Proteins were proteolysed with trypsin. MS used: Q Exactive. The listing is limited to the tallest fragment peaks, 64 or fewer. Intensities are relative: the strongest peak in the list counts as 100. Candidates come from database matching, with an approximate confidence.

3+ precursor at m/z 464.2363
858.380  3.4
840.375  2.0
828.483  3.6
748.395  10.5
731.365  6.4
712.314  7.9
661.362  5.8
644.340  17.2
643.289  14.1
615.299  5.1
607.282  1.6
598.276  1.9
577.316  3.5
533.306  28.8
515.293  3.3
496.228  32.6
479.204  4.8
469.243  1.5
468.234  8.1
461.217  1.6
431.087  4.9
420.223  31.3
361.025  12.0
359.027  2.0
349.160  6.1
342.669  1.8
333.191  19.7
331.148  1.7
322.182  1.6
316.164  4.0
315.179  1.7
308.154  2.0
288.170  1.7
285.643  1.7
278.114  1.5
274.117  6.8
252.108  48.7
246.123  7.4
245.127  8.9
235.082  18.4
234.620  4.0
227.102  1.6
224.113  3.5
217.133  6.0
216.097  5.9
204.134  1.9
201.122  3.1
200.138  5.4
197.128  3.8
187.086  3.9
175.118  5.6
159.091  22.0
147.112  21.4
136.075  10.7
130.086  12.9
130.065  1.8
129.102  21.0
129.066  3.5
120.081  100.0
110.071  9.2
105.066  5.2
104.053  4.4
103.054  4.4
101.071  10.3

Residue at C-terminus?
Lysine, written K.

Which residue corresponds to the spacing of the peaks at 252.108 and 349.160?
The spacing comes out at 97.052. That corresponds to proline (P), residue mass 97.053.

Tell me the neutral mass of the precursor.
The expression (m/z − 1.00728) × 3 evaluates to 1389.687 Da.

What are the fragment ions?
101.071: imm Q; 110.071: imm H; 120.081: imm F; 129.102: y1-H2O; 130.086: y1-NH3; 147.112: y1; 159.091: imm W; 201.122: int(LS); 216.097: int(SQ); 217.133: int(PF-CO); 224.113: a2; 235.082: b2-NH3; 245.127: int(PF); 246.123: int(SW-CO); 252.108: b2; 274.117: int(SW); 315.179: y2-H2O; 316.164: y2-NH3; 322.182: y5-H2O++; 331.148: b3-H2O; 333.191: y2; 349.160: b3; 420.223: y3; 468.234: a4; 479.204: b4-NH3; 496.228: b4; 515.293: y4-H2O; 533.306: y4; 607.282: int(PFFSQ); 644.340: y5-NH3; 661.362: y5; 712.314: b6-H2O; 731.365: y6-NH3; 748.395: y6; 840.375: b7-H2O; 858.380: b7

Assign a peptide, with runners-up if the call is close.
* NHPFFSQLSWK - confident, 99%

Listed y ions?
y1, y2, y3, y4, y5 and y6.

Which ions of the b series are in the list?
b2, b3, b4 and b7.